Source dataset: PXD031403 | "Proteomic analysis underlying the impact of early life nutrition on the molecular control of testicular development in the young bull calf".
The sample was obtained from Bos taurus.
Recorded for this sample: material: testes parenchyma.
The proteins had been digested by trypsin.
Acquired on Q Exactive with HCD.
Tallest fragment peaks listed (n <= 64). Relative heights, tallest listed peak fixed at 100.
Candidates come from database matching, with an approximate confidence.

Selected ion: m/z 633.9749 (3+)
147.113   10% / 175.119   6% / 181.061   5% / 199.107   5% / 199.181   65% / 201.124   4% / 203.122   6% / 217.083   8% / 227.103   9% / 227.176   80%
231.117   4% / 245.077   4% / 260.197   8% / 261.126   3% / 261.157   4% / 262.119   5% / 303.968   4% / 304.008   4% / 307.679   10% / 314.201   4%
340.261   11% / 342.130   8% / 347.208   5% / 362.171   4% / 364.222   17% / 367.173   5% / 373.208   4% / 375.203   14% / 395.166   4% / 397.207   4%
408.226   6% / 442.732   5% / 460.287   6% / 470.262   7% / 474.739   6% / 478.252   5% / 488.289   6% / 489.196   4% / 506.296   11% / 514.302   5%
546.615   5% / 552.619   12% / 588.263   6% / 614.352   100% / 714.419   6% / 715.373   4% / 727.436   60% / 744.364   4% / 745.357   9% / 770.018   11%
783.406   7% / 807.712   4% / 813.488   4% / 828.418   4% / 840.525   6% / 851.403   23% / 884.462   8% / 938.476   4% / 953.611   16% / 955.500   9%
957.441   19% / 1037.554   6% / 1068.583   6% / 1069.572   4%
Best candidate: DEPEDFVIATGEVHSVR (confidence 0.90)
Modified residues: none
Chemical formula: C82H126N22O30
Precursor error: +1.0 ppm
Protein match: GDP-mannose 4,6 dehydratase (GMDS, A0AAA9TUZ6)
Residues: 266-282
Protein's organism: Bos taurus
Residues the ladder does not order: D1-E2, D5-V7, G11-V16
Labelled peaks: y1 = 175.119, y7 = 783.406, y8 = 884.462, y8 2+ = 442.732, y9 = 955.500, y9 2+ = 478.252, y10 = 1068.583, y13 2+ = 715.373, y15 2+ = 828.418, y15 3+ = 552.619, b2 = 245.077, b3 = 342.130, y9-NH3 = 938.476, a2 = 217.083